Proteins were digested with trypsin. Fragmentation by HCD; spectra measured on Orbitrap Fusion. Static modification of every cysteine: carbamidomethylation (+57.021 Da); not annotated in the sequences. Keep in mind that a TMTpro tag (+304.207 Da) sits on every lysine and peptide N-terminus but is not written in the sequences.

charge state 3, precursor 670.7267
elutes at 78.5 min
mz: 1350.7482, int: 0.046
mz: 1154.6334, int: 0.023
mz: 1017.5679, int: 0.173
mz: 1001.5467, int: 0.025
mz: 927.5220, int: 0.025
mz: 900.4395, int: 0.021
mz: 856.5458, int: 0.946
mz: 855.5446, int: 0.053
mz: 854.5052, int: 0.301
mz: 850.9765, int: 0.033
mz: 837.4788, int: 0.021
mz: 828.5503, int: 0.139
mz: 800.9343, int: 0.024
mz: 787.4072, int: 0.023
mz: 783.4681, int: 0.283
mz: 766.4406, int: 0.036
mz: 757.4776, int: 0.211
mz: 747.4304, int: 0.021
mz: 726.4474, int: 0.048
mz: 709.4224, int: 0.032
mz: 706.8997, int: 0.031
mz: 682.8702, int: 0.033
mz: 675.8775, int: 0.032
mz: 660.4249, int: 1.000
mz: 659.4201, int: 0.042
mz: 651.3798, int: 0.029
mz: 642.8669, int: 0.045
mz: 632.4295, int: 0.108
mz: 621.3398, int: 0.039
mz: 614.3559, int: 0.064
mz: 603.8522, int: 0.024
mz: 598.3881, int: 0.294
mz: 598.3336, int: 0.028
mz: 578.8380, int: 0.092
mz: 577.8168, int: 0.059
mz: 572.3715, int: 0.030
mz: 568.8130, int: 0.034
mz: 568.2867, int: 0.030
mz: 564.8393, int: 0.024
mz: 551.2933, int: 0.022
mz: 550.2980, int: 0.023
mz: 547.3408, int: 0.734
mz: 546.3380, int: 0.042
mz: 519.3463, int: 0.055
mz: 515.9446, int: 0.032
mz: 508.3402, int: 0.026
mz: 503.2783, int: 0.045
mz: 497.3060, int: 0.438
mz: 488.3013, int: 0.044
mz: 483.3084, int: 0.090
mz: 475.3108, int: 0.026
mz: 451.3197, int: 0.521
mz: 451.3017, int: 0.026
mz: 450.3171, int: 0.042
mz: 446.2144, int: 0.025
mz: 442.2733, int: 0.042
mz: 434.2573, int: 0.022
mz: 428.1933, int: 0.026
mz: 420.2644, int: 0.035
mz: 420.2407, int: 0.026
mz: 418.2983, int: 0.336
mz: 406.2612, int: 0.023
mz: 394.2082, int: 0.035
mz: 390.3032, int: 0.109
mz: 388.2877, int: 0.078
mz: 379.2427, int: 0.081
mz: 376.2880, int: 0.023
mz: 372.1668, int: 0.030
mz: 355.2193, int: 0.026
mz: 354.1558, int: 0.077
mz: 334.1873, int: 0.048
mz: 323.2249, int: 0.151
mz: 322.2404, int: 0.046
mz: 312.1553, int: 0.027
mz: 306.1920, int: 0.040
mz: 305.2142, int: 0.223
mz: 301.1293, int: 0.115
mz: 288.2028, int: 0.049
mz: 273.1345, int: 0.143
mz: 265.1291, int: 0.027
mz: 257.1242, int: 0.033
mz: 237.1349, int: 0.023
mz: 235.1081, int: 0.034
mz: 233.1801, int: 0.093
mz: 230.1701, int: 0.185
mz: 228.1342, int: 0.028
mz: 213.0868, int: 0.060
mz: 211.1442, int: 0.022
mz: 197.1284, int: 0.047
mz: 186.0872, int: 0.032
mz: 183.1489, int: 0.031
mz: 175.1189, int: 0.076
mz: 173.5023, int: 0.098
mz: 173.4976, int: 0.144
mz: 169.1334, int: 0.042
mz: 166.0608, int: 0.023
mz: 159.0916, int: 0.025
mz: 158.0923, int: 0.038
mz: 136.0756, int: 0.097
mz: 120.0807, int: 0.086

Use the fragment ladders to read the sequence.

Precursor record: m/z 670.7267 | charge 3+ | neutral mass 2009.158 Da.

y series, read from the C-terminus, beginning at water plus a proton (19.018):
y1 451.3197: +432.3019 = K(+304.21)
y2 598.3881: +147.0684 = F
y3 726.4474: +128.0593 = Q
y4 783.4681: +57.0207 = G
y5 854.5052: +71.0371 = A
y6 1017.5679: +163.0627 = Y
y7 1154.6334: +137.0655 = H
y9 1350.7482: +196.1148 = a gap, perhaps P + V
Remainder from the last y ion to MH+: 659.42 = a gap of unknown composition

Beginning at a proton (1.007), read the b ions from the N-terminus:
b1 418.2983: +417.2910 = L/I with the terminal +304.21
b2 547.3408: +129.0425 = E
b3 660.4249: +113.0841 = L/I
b4 757.4776: +97.0527 = P
b5 856.5458: +99.0682 = V

Spectrum assigned to IEIPVHYAGQFK (calc. 2009.160 Da). The steps do not tell L from I, so the letters chosen there are not shown by the ladders.

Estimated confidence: 0.99
Assigned peaks:
* 660.4249 = b3
* 856.5458 = b5
* 547.3408 = b2
* 451.3197 = y1
* 497.3060 = b6++
* 418.2983 = b1
* 854.5052 = y5
* 598.3881 = y2
* 783.4681 = y4
* 305.2142 = cleaved tag
* 757.4776 = b4
* 1017.5679 = y6
* 273.1345 = int(HY-CO)
* 828.5503 = a5
* 301.1293 = int(HY)
* 390.3032 = a1
* 632.4295 = a3
* 136.0756 = Y immonium
* 578.8380 = b7++
* 120.0807 = F immonium
* 614.3559 = b8++
* 577.8168 = y7++
* 519.3463 = a2
* 334.1873 = int(PVH)
* 726.4474 = y3
* 197.1284 = int(PV)
* 1350.7482 = y9
* 642.8669 = b9++
* 488.3013 = b6-H2O++
* 169.1334 = int(PV-CO)
* 158.0923 = int(GQ-CO)
* 766.4406 = y4-NH3
* 235.1081 = int(YA)
* 257.1242 = int(AGQ)
* 675.8775 = y9++
* 709.4224 = y3-NH3
* 186.0872 = int(GQ)
* 706.8997 = b10++
* 183.1489 = int(IP-CO)
* 372.1668 = int(HYA)
* 568.2867 = int(PVHYA)
* 237.1349 = int(VH)
* 1154.6334 = y7
* 211.1442 = int(IP)
* 837.4788 = y5-NH3